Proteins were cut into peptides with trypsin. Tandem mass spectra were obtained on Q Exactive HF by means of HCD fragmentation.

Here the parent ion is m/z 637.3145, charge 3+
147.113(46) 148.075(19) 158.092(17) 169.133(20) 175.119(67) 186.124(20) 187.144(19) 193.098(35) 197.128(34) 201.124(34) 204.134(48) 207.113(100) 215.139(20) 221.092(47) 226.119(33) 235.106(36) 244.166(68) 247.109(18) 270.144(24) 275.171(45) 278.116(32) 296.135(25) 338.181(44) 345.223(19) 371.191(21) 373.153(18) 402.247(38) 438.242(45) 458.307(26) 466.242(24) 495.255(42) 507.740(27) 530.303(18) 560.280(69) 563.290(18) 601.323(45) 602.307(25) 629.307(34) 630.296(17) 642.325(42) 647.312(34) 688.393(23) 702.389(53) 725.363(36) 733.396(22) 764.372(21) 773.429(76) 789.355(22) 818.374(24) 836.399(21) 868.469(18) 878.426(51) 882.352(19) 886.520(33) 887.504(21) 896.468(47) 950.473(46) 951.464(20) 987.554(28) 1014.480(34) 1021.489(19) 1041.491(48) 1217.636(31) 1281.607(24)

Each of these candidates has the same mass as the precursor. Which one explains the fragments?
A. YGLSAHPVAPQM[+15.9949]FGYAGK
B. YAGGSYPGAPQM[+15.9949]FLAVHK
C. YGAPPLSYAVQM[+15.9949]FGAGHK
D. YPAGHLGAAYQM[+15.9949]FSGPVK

A fits best. Matches (b and y ions) = 14 for A, 2 for B, 2 for C and 1 for D.

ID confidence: 0.99
Labelled peaks:
* 147.113 = y1
* 204.134 = y2
* 275.171 = y3
* 438.242 = y4
* 495.255 = y5
* 642.325 = y6
* 789.355 = y7
* 1014.480 = y9
* 507.740 = y9^2+
* 1281.607 = y12
* 221.092 = b2
* 629.307 = b6
* 896.468 = b9
* 818.374 = b15^2+
* 186.124 = y2-18
* 725.363 = y7-64
* 950.473 = y9-64
* 1217.636 = y12-64
* 193.098 = a2
* 868.469 = a9
* 296.135 = internal-SAH
* 373.153 = internal-PQM[+15.9949]